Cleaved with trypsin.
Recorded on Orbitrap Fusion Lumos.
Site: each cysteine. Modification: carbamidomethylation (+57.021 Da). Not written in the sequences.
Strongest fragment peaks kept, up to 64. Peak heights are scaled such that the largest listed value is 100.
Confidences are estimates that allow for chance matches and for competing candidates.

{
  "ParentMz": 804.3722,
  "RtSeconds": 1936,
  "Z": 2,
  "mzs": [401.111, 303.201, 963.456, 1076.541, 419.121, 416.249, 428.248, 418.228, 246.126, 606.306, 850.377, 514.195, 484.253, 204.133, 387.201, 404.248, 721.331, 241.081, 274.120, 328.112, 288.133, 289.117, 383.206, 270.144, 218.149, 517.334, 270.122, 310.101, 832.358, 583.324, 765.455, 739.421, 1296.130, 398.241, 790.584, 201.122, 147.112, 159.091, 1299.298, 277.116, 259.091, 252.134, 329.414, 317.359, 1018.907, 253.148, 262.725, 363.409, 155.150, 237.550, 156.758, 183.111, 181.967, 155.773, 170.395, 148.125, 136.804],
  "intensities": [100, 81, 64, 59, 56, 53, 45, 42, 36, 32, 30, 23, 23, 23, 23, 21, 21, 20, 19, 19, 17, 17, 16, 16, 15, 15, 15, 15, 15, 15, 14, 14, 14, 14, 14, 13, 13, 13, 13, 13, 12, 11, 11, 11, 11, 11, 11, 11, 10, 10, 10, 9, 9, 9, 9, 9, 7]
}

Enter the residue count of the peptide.
Residue count: 14.

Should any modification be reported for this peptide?
Yes, it carries deamidation on N11.

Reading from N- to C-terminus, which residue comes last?
That is lysine (K).

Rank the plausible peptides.
1. EECIIIEDSTN[Deamidated]GVK	99%

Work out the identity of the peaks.
- y1, 147.112
- b2-H2O, 241.081
- int. CI-CO, 246.126
- b2, 259.091
- int. CI, 274.120
- y3, 303.201
- int. CII, 387.201
- b3-H2O, 401.111
- y4, 418.228
- b3, 419.121
- b4-H2O, 514.195
- y6, 606.306
- y7, 721.331
- y8-H2O, 832.358
- y8, 850.377
- y9, 963.456
- y10, 1076.541

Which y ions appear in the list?
y1, y3, y4, y6, y7, y8, y9 and y10.